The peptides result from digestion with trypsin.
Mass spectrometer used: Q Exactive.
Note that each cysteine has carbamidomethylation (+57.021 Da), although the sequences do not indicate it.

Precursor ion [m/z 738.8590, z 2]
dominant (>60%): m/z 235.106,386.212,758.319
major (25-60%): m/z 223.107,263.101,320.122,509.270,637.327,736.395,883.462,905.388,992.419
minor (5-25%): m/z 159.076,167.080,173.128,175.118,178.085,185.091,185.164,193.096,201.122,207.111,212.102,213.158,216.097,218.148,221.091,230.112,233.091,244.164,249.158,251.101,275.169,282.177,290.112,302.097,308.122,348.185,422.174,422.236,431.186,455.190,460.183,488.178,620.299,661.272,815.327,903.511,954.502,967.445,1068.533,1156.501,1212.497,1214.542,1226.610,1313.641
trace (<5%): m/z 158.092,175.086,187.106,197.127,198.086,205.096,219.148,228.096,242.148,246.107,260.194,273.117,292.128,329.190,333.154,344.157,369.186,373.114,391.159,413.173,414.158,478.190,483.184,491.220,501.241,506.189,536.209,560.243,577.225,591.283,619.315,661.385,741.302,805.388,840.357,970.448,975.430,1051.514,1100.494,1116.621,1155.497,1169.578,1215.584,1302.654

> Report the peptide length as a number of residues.
14 amino acid residues.

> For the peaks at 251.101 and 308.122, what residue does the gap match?
A gap of 57.021 fits glycine (G), residue mass 57.021.

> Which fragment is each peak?
| m/z | ion |
|---|---|
| 218.148 | y2 +AK |
| 275.169 | y3 +G |
| 422.236 | y4 +F |
| 509.270 | y5 +S |
| 637.327 | y6 +Q |
| 736.395 | y7 +V |
| 883.462 | y8 +F |
| 954.502 | y9 +A |
| 1068.533 | y10 +N |
| 1169.578 | y11 +T |
| 1226.610 | y12 +G |
| 1313.641 | y13 +S |
| 251.101 | b2 +YS |
| 308.122 | b3 +G |
| 201.122 | y2-NH3 |
| 619.315 | y6-H2O |
| 620.299 | y6-NH3 |
| 1051.514 | y10-NH3 |
| 233.091 | b2-H2O |
| 290.112 | b3-H2O |
| 391.159 | b4-H2O |
| 506.189 | b5-NH3 |
| 577.225 | b6-NH3 |
| 223.107 | a2 |
| 228.096 | int. SGT-H2O |
| 246.107 | int. SGT |
| 273.117 | int. GTN |
| 292.128 | int. SFG |
| 333.154 | int. NAF |
| 344.157 | int. GTNA |

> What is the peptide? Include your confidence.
{"YSGTNAFVQSFGAK": "99%"}
Likely interfering peptide: DFGYSFPCDGPGR (2+), giving y1 175.118, b2 263.101, b3 320.122, y3 329.190, y4 386.212, b4 483.184, y5 501.241, y6 661.272, y7 758.319, y8 905.388, y9 992.419, y11 1212.497